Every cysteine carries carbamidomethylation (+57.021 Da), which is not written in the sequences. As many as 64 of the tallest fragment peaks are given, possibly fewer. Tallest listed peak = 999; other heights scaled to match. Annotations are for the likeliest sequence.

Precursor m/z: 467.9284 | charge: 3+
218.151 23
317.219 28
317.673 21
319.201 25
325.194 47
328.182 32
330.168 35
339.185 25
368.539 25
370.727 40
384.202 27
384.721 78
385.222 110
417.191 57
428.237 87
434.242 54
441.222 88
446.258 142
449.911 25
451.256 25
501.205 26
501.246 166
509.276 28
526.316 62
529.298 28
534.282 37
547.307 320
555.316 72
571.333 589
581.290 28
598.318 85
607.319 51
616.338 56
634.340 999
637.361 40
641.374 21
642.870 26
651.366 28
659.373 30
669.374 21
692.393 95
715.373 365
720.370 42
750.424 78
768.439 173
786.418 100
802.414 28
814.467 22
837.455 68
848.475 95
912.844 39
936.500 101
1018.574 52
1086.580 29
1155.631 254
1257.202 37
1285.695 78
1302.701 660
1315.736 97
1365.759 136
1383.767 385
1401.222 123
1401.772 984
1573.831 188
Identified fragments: 218.151 y2, 317.219 y3, 317.673 y6²⁺, 384.202 b3, 384.721 b6²⁺, 428.237 b7²⁺, 441.222 b4, 446.258 y4, 529.298 y5-H2O, 534.282 b9-H2O²⁺, 547.307 y5, 634.340 y6, 750.424 b6-H2O, 768.439 b6, 837.455 b7-H2O, 848.475 y7, 1018.574 y9, 1155.631 y10, 1302.701 y11, 1401.772 p
Shortlist: {"VFHGLK[hydroxyisobutyryl]STEVAK": 0.90}
PTMs: hydroxyisobutyrylation on K6
Intensity explained: 53%
Bond coverage: 10 of 11
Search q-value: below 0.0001
Protein: Plastin-2 (Lcp1, Q61233)
Location: 77-88
Taxon: Mus musculus
Stretches of unproven order: A11-K12

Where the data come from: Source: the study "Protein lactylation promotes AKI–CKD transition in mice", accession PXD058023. Taxonomy: Mus musculus. Enzyme used for proteolysis: trypsin. Acquired on timsTOF Pro. Fragment m/z values are singly charged equivalents where a charge could be assigned, and as recorded otherwise.